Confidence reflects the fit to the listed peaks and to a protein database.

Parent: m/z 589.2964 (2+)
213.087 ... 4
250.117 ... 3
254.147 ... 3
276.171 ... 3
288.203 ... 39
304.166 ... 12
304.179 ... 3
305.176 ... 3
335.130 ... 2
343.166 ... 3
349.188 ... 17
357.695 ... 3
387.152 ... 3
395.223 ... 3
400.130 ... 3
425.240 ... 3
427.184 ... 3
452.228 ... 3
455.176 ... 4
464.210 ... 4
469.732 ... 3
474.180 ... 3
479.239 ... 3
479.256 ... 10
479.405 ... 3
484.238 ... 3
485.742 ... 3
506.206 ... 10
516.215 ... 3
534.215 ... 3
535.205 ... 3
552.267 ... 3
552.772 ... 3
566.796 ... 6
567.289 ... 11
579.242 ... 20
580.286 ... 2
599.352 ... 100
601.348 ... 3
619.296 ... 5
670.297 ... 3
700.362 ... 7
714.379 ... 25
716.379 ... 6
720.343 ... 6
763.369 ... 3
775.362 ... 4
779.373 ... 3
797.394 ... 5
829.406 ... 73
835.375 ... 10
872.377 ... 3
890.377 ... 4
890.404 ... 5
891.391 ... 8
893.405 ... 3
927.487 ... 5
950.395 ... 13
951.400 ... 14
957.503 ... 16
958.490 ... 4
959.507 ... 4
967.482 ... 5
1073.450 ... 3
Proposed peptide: (+57.02)-YKDDPVDLR
Estimated probability: 70%
Could also be: -
Neutral mass: 1176.578 Da
Assignments:
213.087 ... 4 internal DP
250.117 ... 3 ?
254.147 ... 3 ?
276.171 ... 3 ?
288.203 ... 39 y2
304.166 ... 12 ?
304.179 ... 3 ?
305.176 ... 3 ?
335.130 ... 2 ?
343.166 ... 3 ?
349.188 ... 17 b2
357.695 ... 3 y6 2+
387.152 ... 3 ?
395.223 ... 3 ?
400.130 ... 3 ?
425.240 ... 3 internal PVDL
427.184 ... 3 internal DDPV
452.228 ... 3 ?
455.176 ... 4 ?
464.210 ... 4 b3
469.732 ... 3 ?
474.180 ... 3 ?
479.239 ... 3 ?
479.256 ... 10 y8 2+
479.405 ... 3 ?
484.238 ... 3 ?
485.742 ... 3 ?
506.206 ... 10 ?
516.215 ... 3 ?
534.215 ... 3 ?
535.205 ... 3 ?
552.267 ... 3 ?
552.772 ... 3 ?
566.796 ... 6 ?
567.289 ... 11 ?
579.242 ... 20 b4
580.286 ... 2 precursor-H2O 2+
599.352 ... 100 y5
601.348 ... 3 ?
619.296 ... 5 ?
670.297 ... 3 ?
700.362 ... 7 ?
714.379 ... 25 y6
716.379 ... 6 ?
720.343 ... 6 ?
763.369 ... 3 ?
775.362 ... 4 b6
779.373 ... 3 ?
797.394 ... 5 ?
829.406 ... 73 y7
835.375 ... 10 ?
872.377 ... 3 b7-H2O
890.377 ... 4 ?
890.404 ... 5 ?
891.391 ... 8 ?
893.405 ... 3 ?
927.487 ... 5 ?
950.395 ... 13 ?
951.400 ... 14 ?
957.503 ... 16 y8
958.490 ... 4 ?
959.507 ... 4 ?
967.482 ... 5 ?
1073.450 ... 3 ?

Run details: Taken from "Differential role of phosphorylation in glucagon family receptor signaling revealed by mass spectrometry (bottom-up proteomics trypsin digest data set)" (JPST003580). The sample originates from Homo sapiens. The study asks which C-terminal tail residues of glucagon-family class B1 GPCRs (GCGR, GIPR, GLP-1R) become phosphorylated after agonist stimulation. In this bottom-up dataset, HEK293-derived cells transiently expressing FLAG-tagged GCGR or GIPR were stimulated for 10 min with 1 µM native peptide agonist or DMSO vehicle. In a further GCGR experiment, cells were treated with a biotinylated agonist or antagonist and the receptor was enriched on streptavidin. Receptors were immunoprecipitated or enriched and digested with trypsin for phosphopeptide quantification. Conditions of this sample: strain: FreeStyle 293-F; material: cells; treatment: vehicle (DMSO); time: 10 min. Enzyme used for proteolysis: trypsin.